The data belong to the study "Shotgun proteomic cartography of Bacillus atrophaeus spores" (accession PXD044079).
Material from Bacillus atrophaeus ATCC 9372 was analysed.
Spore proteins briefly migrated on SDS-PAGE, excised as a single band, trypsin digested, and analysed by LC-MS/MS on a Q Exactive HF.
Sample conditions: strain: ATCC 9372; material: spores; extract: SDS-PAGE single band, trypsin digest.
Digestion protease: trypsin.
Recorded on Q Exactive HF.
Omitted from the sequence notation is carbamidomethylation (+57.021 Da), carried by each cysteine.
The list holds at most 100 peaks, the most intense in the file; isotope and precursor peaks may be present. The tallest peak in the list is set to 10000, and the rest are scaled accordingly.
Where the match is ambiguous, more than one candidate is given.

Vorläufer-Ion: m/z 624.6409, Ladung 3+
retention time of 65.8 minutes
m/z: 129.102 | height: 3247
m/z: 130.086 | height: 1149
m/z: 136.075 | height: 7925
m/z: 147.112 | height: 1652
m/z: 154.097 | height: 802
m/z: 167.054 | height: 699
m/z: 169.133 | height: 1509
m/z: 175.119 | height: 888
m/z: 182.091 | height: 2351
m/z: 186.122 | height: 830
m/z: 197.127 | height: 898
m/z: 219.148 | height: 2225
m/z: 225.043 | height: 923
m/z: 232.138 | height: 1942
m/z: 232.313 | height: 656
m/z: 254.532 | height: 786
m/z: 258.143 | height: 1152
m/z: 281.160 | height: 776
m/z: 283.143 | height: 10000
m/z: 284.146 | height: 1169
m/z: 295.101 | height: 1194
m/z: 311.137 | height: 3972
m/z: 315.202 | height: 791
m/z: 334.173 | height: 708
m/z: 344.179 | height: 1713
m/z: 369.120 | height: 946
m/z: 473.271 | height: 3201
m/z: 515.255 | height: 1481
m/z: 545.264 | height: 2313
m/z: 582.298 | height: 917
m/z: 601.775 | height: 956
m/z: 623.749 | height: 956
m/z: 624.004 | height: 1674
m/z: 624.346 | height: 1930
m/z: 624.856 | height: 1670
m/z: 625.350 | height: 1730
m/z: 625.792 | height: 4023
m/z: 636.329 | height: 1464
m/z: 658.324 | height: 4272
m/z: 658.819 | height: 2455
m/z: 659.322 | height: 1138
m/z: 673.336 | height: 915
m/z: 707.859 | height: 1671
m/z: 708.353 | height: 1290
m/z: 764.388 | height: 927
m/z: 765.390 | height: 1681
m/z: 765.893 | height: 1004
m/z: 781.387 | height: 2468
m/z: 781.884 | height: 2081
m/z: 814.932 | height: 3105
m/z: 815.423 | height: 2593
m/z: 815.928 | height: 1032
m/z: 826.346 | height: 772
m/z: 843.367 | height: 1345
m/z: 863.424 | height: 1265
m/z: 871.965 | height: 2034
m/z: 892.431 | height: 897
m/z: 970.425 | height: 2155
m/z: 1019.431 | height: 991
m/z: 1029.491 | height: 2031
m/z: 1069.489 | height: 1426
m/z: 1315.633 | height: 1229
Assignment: FYFVSAGAHQQYPTQK
Confidence: very strong, 99%
Modifications: none
Calculated monoisotopic mass: 1870.9002 Da
Intensity explained: 45%
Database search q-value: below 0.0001
From protein: 4-deoxy-L-threo-5-hexosulose-uronate ketol-isomerase (kduI, A0ABM5LXV4)
Position in protein: 123-138
Species: Bacillus atrophaeus
Measured neutral mass: 1870.901 Da
Identified fragments: 283.143 -> a2 | 136.075 -> imm(Y) | 658.324 -> y12^2+ | 311.137 -> b2 | 129.102 -> y1-H2O | 473.271 -> y4 | 781.387 -> y14^2+ | 781.884 -> y14^2+ M+1 | 1029.491 -> y8 | 707.859 -> y13^2+ | 147.112 -> y1 | 515.255 -> y8^2+ | 636.329 -> y5 | 1315.633 -> y12 | 284.146 -> a2 M+1 | 258.143 -> y2-NH3 | 130.086 -> y1-NH3 | 764.388 -> y6 | 334.173 -> internal FVS